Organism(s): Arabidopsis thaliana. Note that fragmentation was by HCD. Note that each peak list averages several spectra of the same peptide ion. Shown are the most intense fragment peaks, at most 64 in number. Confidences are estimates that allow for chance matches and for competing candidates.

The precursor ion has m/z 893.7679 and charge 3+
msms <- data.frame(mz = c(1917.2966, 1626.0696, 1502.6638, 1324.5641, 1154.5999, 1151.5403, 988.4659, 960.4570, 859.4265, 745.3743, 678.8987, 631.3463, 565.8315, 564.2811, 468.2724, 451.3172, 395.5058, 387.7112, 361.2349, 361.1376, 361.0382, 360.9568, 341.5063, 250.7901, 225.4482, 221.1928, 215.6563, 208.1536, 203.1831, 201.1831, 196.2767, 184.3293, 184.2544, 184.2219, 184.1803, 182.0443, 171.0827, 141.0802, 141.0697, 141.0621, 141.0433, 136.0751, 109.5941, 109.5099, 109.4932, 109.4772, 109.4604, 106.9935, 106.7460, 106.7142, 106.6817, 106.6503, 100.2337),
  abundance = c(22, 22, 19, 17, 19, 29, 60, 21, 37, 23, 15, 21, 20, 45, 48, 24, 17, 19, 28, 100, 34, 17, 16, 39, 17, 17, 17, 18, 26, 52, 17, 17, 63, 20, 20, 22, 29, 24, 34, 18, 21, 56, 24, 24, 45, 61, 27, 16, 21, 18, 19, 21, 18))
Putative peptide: (itraq8)-YYGGNEYIDM(ox)AETLC(cam)QK(itraq8) (90%)
Formula: C103[13C]14H179N27[15N]2O38S2
Monoisotopic mass: 2678.2818 Da
Bond coverage: 7 of 16
Order taken from the database: I8-Q16
Annotated peaks:
ion	m/z
Y immonium	136.0751
y_1	451.3172
b_1	468.2724
b_2	631.3463
b_4	745.3743
b_5	859.4265
b_6	988.4659
b_7	1151.5403